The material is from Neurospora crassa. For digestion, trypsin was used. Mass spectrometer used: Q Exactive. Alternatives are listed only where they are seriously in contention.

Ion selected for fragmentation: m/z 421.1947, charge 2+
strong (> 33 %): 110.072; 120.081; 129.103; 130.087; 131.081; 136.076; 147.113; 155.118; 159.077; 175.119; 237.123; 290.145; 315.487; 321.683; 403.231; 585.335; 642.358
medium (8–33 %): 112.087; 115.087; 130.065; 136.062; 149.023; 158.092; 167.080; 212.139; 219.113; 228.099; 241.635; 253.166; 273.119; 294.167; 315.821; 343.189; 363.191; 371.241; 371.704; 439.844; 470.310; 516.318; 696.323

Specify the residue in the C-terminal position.
That is aspartate (D).

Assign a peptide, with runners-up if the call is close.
{"TGS(+79.97)LLRD": 0.99}

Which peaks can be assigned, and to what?
290.145 → y2
403.231 → y3
516.318 → y4
159.077 → b2
273.119 → y2-NH3
585.335 → y5-H3PO4
642.358 → y6-H3PO4
321.683 → y6-H3PO4^2
228.099 → b3-H3PO4
131.081 → a2
112.087 → Imm-R-NH3

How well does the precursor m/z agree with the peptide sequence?
m/z calculated: 421.1944. Resulting error: +0.7 ppm.